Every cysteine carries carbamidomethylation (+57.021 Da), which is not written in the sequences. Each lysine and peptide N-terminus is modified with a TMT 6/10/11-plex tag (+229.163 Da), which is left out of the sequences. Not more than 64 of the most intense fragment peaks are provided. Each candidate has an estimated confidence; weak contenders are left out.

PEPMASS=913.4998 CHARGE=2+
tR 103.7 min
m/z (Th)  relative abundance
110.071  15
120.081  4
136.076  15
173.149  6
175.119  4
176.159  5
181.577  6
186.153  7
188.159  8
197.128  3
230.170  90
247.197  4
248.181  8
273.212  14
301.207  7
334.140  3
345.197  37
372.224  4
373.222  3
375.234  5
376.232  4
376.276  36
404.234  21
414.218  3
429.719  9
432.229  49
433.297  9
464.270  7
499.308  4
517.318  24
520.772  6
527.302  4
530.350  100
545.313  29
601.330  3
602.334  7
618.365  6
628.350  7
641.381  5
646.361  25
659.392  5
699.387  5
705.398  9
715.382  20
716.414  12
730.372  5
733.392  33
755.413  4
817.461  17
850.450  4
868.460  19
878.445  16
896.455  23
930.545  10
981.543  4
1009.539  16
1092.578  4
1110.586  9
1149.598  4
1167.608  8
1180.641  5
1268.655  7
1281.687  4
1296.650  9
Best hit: DSITSYLTGEPGK
Conf.: high, 99%
Modifications: only the fixed ones; Chemical formula: C75[13C]8H134N16[15N]2O27; Monoisotopic mass: 1824.9875 Da; Precursor mass error: -1.3 ppm; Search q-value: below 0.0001; Source protein: Ankyrin-3 (Ank3, G5E8K5); Position in protein: 1819-1831; Order taken from the database: none
Peaks accounted for:
| m/z | ion |
|---|---|
| 136.076 | immonium Y |
| 230.170 | whole tag |
| 345.197 | b1 |
| 376.276 | y1 |
| 404.234 | a2 |
| 414.218 | b2-H2O |
| 432.229 | b2 |
| 433.297 | y2 |
| 517.318 | a3 |
| 527.302 | b3-H2O |
| 530.350 | y3 |
| 545.313 | b3 |
| 618.365 | a4 |
| 628.350 | b4-H2O |
| 641.381 | y4-H2O |
| 646.361 | b4 |
| 659.392 | y4 |
| 699.387 | y5-NH3 |
| 705.398 | a5 |
| 715.382 | b5-H2O |
| 716.414 | y5 |
| 733.392 | b5 |
| 817.461 | y6 |
| 868.460 | a6 |
| 878.445 | b6-H2O |
| 896.455 | b6 |
| 930.545 | y7 |
| 981.543 | a7 |
| 1009.539 | b7 |
| 1092.578 | b8-H2O |
| 1110.586 | b8 |
| 1149.598 | b9-H2O |
| 1167.608 | b9 |
| 1180.641 | y9 |
| 1268.655 | a10 |
| 1281.687 | y10 |
| 1296.650 | b10 |

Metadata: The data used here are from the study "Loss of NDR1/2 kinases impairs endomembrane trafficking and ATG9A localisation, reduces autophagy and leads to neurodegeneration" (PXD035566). The material is from Mus musculus. Experimental condition: strain: C57BL/6J background; material: hippocampus; time: postnatal day 20; extract: total proteome (phospho-enrichment flow-through), high-pH reversed-phase fraction; tmt mix: 5 control and 5 Ndr1/2 double knockout hippocampi; fraction: high-pH fraction 4. The digestion used trypsin. Which instrument and fragmentation? Orbitrap Eclipse and HCD.